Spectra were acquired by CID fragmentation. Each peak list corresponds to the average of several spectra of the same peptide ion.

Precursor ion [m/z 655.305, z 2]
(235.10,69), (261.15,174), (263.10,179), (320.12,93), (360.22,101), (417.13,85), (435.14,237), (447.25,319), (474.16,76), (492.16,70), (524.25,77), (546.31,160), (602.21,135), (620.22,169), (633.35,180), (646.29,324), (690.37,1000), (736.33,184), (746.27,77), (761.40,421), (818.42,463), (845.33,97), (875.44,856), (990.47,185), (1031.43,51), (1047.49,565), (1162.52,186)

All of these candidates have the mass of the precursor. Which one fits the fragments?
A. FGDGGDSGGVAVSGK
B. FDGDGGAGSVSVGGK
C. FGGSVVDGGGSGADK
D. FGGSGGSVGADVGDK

B. Totals of matched b and y ions: 4 for A, 18 for B, 1 for C and 1 for D.

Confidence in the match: high
Interpreted peaks:
  261.15 y3
  360.22 y4
  447.25 y5
  546.31 y6
  633.35 y7
  690.37 y8
  761.40 y9
  818.42 y10
  875.44 y11
  990.47 y12
  1047.49 y13
  524.25 y13^2+
  1162.52 y14
  263.10 b2
  320.12 b3
  435.14 b4
  492.16 b5
  620.22 b7
  417.13 b4-H2O
  474.16 b5-H2O
  602.21 b7-H2O
  746.27 b9-H2O
  845.33 b10-H2O
  1031.43 b12-H2O
  235.10 a2
  646.29 precursor-H2O^2+